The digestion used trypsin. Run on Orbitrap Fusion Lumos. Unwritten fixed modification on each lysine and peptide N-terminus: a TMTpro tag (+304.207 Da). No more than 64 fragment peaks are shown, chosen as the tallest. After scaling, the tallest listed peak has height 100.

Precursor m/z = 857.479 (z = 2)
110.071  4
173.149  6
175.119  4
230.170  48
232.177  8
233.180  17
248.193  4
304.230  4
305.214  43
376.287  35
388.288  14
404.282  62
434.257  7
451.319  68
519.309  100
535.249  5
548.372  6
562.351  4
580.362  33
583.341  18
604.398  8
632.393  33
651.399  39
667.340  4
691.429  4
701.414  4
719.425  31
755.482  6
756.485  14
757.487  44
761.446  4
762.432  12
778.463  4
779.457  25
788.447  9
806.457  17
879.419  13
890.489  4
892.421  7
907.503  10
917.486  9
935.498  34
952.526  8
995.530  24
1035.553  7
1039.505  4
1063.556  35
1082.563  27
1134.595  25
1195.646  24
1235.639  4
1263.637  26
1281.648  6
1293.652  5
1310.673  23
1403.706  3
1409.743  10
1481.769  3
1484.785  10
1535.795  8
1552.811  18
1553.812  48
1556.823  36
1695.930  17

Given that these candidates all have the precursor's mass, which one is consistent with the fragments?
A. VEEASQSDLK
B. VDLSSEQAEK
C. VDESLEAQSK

Option B: VDLSSEQAEK. b and y ions matched to peaks: 4 for A, 17 for B and 6 for C.

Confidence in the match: 0.99
Fragment annotation:
305.214 intact tag
376.287 a(1)
404.282 b(1)
451.319 y(1)
519.309 b(2)
562.351 y(2)-H2O
580.362 y(2)
604.398 a(3)
632.393 b(3)
651.399 y(3)
691.429 a(4)
701.414 b(4)-H2O
719.425 b(4)
761.446 y(4)-H2O
762.432 y(4)-NH3
778.463 a(5)
779.457 y(4)
788.447 b(5)-H2O
806.457 b(5)
890.489 y(5)-H2O
907.503 a(6)
917.486 b(6)-H2O
935.498 b(6)
995.530 y(6)
1063.556 b(7)
1082.563 y(7)
1134.595 b(8)
1195.646 y(8)
1235.639 a(9)
1263.637 b(9)
1293.652 y(9)-NH3
1310.673 y(9)